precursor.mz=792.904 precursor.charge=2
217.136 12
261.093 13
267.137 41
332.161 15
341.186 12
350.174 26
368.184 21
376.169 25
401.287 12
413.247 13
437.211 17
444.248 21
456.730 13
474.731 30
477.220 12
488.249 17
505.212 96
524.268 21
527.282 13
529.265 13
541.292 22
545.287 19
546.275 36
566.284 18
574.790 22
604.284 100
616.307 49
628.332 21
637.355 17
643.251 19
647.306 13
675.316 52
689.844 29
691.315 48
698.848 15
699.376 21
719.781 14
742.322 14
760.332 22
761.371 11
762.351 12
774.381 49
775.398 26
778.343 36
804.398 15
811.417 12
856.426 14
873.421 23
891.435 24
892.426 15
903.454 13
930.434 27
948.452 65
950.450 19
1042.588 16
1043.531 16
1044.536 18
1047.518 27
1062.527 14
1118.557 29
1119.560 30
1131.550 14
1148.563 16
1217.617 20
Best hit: AVPFMEVSSLGVTTF, firm
Modifications: none
Formula: C73H113N15O22S
Bonds covered: 8 of 14
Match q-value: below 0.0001
Protein: G-protein coupled receptor 37-like 1 (GPR37L1, O60883)
Protein positions: 205-219
Organism: Homo sapiens
Precursor neutral mass: 1583.793 Da
Stretches of unproven order: A1-M5, T14-F15
Ion assignments:
y2: 267.137
y3-H2O: 350.174
y3: 368.184
internal PFM: 376.169
internal PFME: 505.212
y5: 524.268
b5: 546.275
internal PFMEV: 604.284
y6: 637.355
b6: 675.316
internal PFMEVS: 691.315
b7: 774.381
y8: 811.417
b9-H2O: 930.434
b9: 948.452
b10-H2O: 1043.531
b10-H2O M+1: 1044.536
b11: 1118.557
b11 M+1: 1119.560
b12: 1217.617

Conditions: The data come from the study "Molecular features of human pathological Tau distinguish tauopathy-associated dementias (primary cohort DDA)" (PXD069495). Organism(s): Homo sapiens. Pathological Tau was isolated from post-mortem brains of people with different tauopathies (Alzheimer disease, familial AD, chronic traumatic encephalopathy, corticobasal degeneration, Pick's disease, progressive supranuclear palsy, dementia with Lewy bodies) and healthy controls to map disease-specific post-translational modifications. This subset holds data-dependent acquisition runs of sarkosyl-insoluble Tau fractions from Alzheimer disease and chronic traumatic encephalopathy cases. Sample details: material: cerebral cortex; clinical group: chronic traumatic encephalopathy; extract: sarkosyl-insoluble fraction. enzyme=trypsin. Measured on timsTOF Pro.